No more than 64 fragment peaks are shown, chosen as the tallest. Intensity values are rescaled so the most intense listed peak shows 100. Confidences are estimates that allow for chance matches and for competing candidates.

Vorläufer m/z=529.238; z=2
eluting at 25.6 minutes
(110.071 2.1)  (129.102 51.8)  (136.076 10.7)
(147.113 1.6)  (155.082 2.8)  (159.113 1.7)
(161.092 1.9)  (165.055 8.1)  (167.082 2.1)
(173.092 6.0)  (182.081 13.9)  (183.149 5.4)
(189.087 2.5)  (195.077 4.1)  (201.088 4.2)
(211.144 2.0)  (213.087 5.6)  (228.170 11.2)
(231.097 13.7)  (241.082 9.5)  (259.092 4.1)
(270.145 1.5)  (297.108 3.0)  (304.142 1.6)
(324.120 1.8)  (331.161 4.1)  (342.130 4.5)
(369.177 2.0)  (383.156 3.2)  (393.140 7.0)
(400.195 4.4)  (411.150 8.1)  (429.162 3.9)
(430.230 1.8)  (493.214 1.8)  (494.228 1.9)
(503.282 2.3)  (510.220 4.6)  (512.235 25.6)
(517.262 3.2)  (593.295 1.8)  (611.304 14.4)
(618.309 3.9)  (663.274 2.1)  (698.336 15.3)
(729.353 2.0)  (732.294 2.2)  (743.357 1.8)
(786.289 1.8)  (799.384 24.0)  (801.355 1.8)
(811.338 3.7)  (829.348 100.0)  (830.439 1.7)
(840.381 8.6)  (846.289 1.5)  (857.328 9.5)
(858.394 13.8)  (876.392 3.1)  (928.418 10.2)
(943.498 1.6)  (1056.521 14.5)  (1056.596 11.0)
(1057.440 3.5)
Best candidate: EETSVKSDY
Chance of being right: 99%
Molecular formula: C44H68N10O20 | Calculated mass: 1056.4611 Da | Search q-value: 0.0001 | Protein match: Interferon-induced, double-stranded RNA-activated protein kinase (EIF2AK2, P19525) | Protein positions: 168-176 | Taxon: Homo sapiens | Order not fixed by the main ion series: K6-S7
Fragment ions:
182.081,y1+
297.108,y2+
512.235,y4+
611.304,y5+
698.336,y6+
799.384,y7+
400.195,y7++
928.418,y8+
259.092,b2+
876.392,b8+
494.228,y4-H2O+
593.295,y5-H2O+
241.082,b2-H2O+
342.130,b3-H2O+
429.162,b4-H2O+
743.357,b7-H2O+
231.097,a2+
331.161,internal-KSD
430.230,internal-VKSD
136.076,immonium Y

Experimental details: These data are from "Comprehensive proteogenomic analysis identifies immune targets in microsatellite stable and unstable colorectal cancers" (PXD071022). Organism(s): Homo sapiens. Sample details: material: primary tumor tissue (sigmoid colon); clinical group: colon adenocarcinoma; extract: HLA class I peptides (W6/32 immunoprecipitation). The peptides were analyzed without enzymatic digestion. MS/MS acquired on Orbitrap Ascend.